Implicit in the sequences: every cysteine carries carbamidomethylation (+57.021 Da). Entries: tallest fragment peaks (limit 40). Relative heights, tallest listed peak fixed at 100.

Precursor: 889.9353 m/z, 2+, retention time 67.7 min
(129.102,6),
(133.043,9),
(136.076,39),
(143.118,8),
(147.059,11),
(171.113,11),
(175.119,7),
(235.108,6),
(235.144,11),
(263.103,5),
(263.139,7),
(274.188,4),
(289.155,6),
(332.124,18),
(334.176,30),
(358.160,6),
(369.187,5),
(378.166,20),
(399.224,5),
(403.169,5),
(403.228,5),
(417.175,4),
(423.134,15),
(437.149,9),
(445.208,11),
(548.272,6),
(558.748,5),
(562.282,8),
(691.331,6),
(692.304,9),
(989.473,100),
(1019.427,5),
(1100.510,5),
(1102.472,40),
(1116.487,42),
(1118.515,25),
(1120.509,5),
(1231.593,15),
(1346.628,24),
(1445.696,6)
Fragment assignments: 175.12 y1 +R, 274.19 y2 +V, 403.23 y3 +E, 692.30 y5 +CD(+14.02), 989.47 y8 +PTV, 1118.52 y9 +E, 1231.59 y10 +L, 1346.63 y11 +D, 1445.70 y12 +V, 171.11 b2 +AV, 334.18 b3 +Y, 548.27 b5 +VD, 1100.51 y9-H2O, 143.12 a2, 235.14 internal-VY-CO, 263.14 internal-VY, 358.16 internal-DLE, 378.17 internal-YVD, 133.04 C(cam) immonium, 136.08 Y immonium
Peptide matches:
#1 AVYVDLEPTVCD(+14.02)EVR | 0.90
#2 AVYVDLEPTVCDE(+14.02)VR | 0.05
The site of the modification is ambiguous.
Calculated mass: 1777.8557 Da | Cleavages seen: 10 of 14 | Source protein: Tubulin alpha chain (TUA, D8LPR8) | Protein positions: 65-79 | Measured neutral mass: 1777.856 Da

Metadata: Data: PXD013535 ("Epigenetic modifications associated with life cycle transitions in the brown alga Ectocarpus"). Sample origin: Ectocarpus siliculosus. The sample: strain: Ec32; material: histones from isolated nuclei; extract: acid-extracted histones, SDS-PAGE gel band, protease digest. The digesting enzyme was trypsin. Acquired on Q Exactive HF-X with HCD.